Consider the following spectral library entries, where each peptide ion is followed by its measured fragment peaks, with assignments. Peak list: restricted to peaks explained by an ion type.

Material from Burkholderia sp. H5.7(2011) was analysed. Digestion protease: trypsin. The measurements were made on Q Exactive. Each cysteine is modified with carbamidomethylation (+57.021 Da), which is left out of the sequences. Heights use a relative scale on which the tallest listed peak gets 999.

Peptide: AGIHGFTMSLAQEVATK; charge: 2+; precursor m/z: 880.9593
760.384 = 999 [y_14++]
1382.706 = 731 [y_13]
379.209 = 674 [b_4]
351.214 = 596 [a_4]
319.198 = 593 [y_3]
1178.610 = 460 [y_11]
248.161 = 444 [y_2]
583.300 = 403 [b_6]
1086.537 = 383 [b_11]
872.439 = 351 [precursor-NH3++]
436.230 = 350 [b_5]
418.267 = 339 [y_4]
129.103 = 315 [y_1-H2O]
147.113 = 307 [y_1]
672.326 = 294 [b_13++]
1325.686 = 292 [y_12]
1077.560 = 285 [y_10]
1343.649 = 274 [b_13]
946.525 = 252 [y_9]
1015.508 = 251 [b_10]
547.311 = 232 [y_5]
746.405 = 230 [y_7]
871.945 = 224 [precursor-H2O++]
258.109 = 202 [QE internal]
902.413 = 191 [b_9]
815.390 = 186 [b_8]
997.493 = 171 [b_10-H2O]
195.089 = 168 [HG internal]
1513.748 = 161 [b_15]
675.366 = 157 [y_6]
1214.598 = 155 [b_12]
751.883 = 150 [y_14-NH3++]
607.805 = 149 [b_12++]
666.336 = 143 [b_7-H2O]
200.103 = 138 [AQ internal]
1442.714 = 132 [b_14]
751.380 = 125 [y_14-H2O++]
130.087 = 124 [y_1-NH3]
684.351 = 119 [b_7]
230.151 = 118 [y_2-H2O]
658.336 = 115 [y_6-NH3]
408.237 = 110 [a_5]
797.378 = 109 [b_8-H2O]
499.250 = 108 [b_10-H2O++]
859.491 = 103 [y_8]
508.257 = 101 [b_10++]
543.777 = 99 [b_11++]
342.158 = 95 [HGF internal]
884.412 = 94 [b_9-H2O]
1364.686 = 81 [y_13-H2O]
329.145 = 73 [AQE internal]
428.215 = 47 [AQEV internal]
201.124 = 46 [SL internal]
1365.669 = 46 [y_13-NH3]
251.151 = 45 [IH internal]
1519.747 = 43 [y_14]
357.179 = 41 [QEV internal]
663.321 = 37 [b_13-H2O++]
657.359 = 36 [y_6-H2O]
308.173 = 35 [GIH internal]
301.188 = 34 [y_3-H2O]
185.129 = 33 [LA internal]
Certainty: almost certain, 99%

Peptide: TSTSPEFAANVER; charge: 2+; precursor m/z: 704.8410
1032.513 = 999 [y_9]
516.761 = 344 [y_9++]
806.418 = 300 [y_7]
1119.549 = 205 [y_10]
659.349 = 205 [y_6]
189.087 = 199 [b_2]
359.157 = 177 [b_4-H2O]
588.313 = 167 [y_5]
171.077 = 165 [b_2-H2O]
935.462 = 144 [y_8]
272.125 = 140 [b_3-H2O]
175.119 = 124 [y_1]
227.103 = 112 [PE internal]
1220.594 = 110 [y_11]
161.092 = 108 [a_2]
143.081 = 77 [AA internal]
199.108 = 75 [PE-CO internal]
560.280 = 55 [y_10++]
314.136 = 53 [SPE internal]
601.793 = 49 [y_11-H2O++]
304.164 = 37 [y_2]
374.172 = 34 [PEF internal]
1015.493 = 32 [y_9-NH3]
185.092 = 28 [SP internal]
507.753 = 27 [y_9-H2O++]
1014.501 = 27 [y_9-H2O]
157.097 = 17 [SP-CO internal]
296.125 = 17 [SPE-H2O internal]
102.056 = 16 [imm(E)]
445.209 = 15 [PEFA internal]
403.230 = 15 [y_3]
120.081 = 13 [imm(F)]
115.087 = 11 [AA-CO internal]
377.170 = 11 [b_4]
Certainty: almost certain, 99%

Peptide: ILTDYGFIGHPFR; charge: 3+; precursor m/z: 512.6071
199.181 = 999 [a_2]
613.321 = 991 [y_5]
419.240 = 741 [y_3]
930.496 = 598 [y_8]
726.406 = 536 [y_6]
136.076 = 524 [imm(Y)]
120.081 = 365 [imm(F)]
227.176 = 283 [b_2]
547.283 = 247 [y_9++]
217.082 = 213 [TD internal]
873.478 = 210 [y_7]
1093.557 = 204 [y_9]
175.119 = 180 [y_1]
465.752 = 175 [y_8++]
110.072 = 155 [imm(H)]
251.103 = 122 [DY-CO internal]
189.087 = 108 [TD-CO internal]
368.160 = 100 [YGF internal]
402.213 = 99 [y_3-NH3]
363.707 = 97 [y_6++]
336.119 = 94 [DYG internal]
655.326 = 90 [y_11++]
437.166 = 83 [TDYG internal]
437.240 = 79 [y_7++]
177.102 = 77 [GF-CO internal]
1208.593 = 71 [y_10]
221.092 = 63 [YG internal]
187.144 = 61 [LT-CO internal]
604.795 = 59 [y_10++]
322.186 = 50 [y_2]
279.097 = 50 [DY internal]
307.164 = 49 [y_5++]
483.188 = 45 [DYGF internal]
205.097 = 44 [GF internal]
380.145 = 43 [TDY internal]
312.156 = 41 [LTD-H2O internal]
215.138 = 38 [LT internal]
167.093 = 24 [GH-CO internal]
362.134 = 22 [TDY-H2O internal]
195.088 = 20 [GH internal]
792.390 = 20 [b_7-H2O]
596.292 = 19 [y_5-NH3]
308.171 = 18 [IGH internal]
481.246 = 18 [YGFI internal]
193.097 = 18 [YG-CO internal]
1309.629 = 18 [y_11]
278.653 = 18 [y_4++]
646.315 = 17 [y_11-H2O++]
330.168 = 17 [LTD internal]
318.184 = 15 [GFI internal]
158.092 = 14 [y_1-NH3]
199.071 = 13 [TD-H2O internal]
Certainty: almost certain, 99%

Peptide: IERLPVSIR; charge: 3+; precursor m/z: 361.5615
86.097 = 999 [imm(L/I)]
485.295 = 979 [y_8++]
375.234 = 610 [y_3]
175.119 = 369 [y_1]
512.318 = 317 [b_4]
420.773 = 214 [y_7++]
399.234 = 192 [b_3]
305.189 = 170 [b_5++]
474.304 = 160 [y_4]
571.357 = 142 [y_5]
476.290 = 116 [y_8-H2O++]
256.663 = 79 [b_4++]
288.202 = 63 [y_2]
371.239 = 61 [a_3]
484.323 = 60 [a_4]
158.092 = 51 [y_1-NH3]
102.055 = 51 [imm(E)]
286.182 = 49 [y_5++]
684.438 = 49 [y_6]
84.045 = 43 [imm(E-H2O)]
286.149 = 43 [ER internal]
200.120 = 39 [b_3++]
271.174 = 22 [y_2-NH3]
112.087 = 20 [imm(R-NH3)]
358.206 = 18 [y_3-NH3]
215.139 = 18 [a_2]
496.291 = 15 [ERLP internal]
243.133 = 13 [b_2]
Certainty: almost certain, 99%